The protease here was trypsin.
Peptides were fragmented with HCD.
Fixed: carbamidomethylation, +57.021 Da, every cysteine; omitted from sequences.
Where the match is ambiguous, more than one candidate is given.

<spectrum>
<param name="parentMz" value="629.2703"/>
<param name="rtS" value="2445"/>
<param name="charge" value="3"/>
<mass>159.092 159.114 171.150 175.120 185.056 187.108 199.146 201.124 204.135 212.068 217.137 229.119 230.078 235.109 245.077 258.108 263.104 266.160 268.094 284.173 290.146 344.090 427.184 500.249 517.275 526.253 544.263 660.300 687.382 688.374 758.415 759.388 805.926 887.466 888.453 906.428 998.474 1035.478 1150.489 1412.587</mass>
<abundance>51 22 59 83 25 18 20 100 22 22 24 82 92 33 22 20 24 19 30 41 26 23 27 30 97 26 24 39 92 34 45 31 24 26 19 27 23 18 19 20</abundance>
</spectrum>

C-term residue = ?
Residue: lysine (K).

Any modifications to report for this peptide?
No reportable modification.

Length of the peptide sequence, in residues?
A total of 15 residues.

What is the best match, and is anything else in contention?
{"DNMIDFDEFVNMMHK": "99%"}

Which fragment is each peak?
212.068 b(2)-H2O | 230.078 b(2) | 266.160 y(2)-H2O | 284.173 y(2) | 344.090 b(3)-NH3 | 660.300 y(5) | 906.428 y(7) | 1035.478 y(8) | 1150.489 y(9) | 1412.587 y(11)

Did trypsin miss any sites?
Missed sites: 0.

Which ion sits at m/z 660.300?
The annotation at m/z 660.300 is y(5), which stands for the last 5 residues (NMMHK), charge 1+.

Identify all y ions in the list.
y2, y5, y7, y8, y9 and y11.